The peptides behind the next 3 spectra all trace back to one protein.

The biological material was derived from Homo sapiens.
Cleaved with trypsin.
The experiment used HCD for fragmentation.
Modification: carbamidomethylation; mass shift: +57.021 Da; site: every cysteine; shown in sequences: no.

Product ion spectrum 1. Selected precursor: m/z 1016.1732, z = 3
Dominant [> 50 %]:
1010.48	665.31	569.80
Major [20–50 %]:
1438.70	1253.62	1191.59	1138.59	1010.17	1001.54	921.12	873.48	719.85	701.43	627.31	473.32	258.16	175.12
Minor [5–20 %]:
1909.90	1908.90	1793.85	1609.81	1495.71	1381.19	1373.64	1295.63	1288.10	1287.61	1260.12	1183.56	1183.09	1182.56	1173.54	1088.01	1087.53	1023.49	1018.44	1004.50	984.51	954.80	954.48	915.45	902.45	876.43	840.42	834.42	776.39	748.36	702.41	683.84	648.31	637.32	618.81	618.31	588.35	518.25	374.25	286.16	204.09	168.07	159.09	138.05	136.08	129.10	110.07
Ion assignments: 110.07 (imm H); 159.09 (imm W); 175.12 (y1); 258.16 (a2); 286.16 (b2); 374.25 (y3); 473.32 (y4); 518.25 (int. PCFI); 569.80 (y10++); 588.35 (y5); 618.31 (y11-H2O++); 618.81 (y11-NH3++); 627.31 (y11++); 637.32 (a6); 665.31 (b6); 683.84 (b12++); 701.43 (y6); 719.85 (y13++); 748.36 (b13++); 776.39 (y14++); 873.48 (y8); 876.43 (y16++); 921.12 (y25+++); 984.51 (y9-NH3); 1001.54 (y9); 1010.17 (prec-H2O+++); 1010.48 (prec-NH3+++); 1023.49 (b18++); 1087.53 (b19++); 1138.59 (y10); 1173.54 (b21++); 1182.56 (b10); 1183.09 (y21-NH3++); 1183.56 (b10 M+1); 1191.59 (y21++); 1253.62 (y11); 1260.12 (y22++); 1287.61 (b23++); 1295.63 (b11); 1381.19 (y25++); 1438.70 (y13); 1495.71 (b13); 1908.90 (b17); 1909.90 (b17 M+1)
Best match: WVGGQHPCFIIAEIGQN[+0.9840]HQGDLDVAKR (0.99)

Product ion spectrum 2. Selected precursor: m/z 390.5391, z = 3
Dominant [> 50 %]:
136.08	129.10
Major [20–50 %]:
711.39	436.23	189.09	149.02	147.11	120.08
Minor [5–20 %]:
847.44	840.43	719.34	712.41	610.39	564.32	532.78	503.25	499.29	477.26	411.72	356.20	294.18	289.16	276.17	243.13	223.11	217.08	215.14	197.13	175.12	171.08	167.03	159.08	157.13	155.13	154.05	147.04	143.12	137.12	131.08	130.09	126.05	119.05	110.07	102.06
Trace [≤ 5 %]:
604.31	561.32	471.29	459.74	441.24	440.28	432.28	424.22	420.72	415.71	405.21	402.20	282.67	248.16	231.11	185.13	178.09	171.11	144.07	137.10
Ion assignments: 102.06 (imm E); 120.08 (imm F); 175.12 (y1); 189.09 (a2); 217.08 (b2); 282.67 (y4++); 289.16 (y2); 356.20 (y5++); 405.21 (int. EFK); 411.72 (y6-H2O++); 420.72 (y6++); 436.23 (y3); 477.26 (y7++); 532.78 (y8-H2O++); 564.32 (y4); 711.39 (y5); 840.43 (y6)
Best match: SELEFKFNR (0.99)

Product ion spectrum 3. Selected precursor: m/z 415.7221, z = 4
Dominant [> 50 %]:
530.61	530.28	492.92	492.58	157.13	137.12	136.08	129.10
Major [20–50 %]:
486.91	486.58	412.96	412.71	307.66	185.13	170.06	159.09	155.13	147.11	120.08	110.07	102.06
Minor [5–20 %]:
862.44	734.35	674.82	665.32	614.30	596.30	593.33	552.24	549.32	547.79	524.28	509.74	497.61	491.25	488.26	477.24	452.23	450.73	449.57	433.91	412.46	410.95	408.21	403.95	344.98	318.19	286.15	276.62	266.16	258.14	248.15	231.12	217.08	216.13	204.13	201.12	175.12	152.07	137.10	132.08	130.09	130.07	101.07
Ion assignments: 102.06 (imm E); 110.07 (imm H); 129.10 (y1-H2O); 130.09 (y1-NH3); 136.08 (imm Y); 147.11 (y1); 157.13 (a2); 159.09 (imm W); 185.13 (b2); 204.13 (y2); 216.13 (int. SK); 266.16 (int. KH); 286.15 (int. ER); 307.66 (y5++); 449.57 (y11+++); 477.24 (y4); 492.58 (y12+++); 492.92 (y12+++ M+1); 530.28 (y13+++); 530.61 (y13+++ M+1); 614.30 (y5)
Best match: ALERPYTSKHSWGK (0.99)

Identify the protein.
N-acetylneuraminate-9-phosphate synthase (NANS, Q9NR45).

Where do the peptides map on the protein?
WVGGQHPCFIIAEIGQNHQGDLDVAKR (12-38), SELEFKFNR (56-64), ALERPYTSKHSWGK (66-79).

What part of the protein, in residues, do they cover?
50 of 359 residues (14%).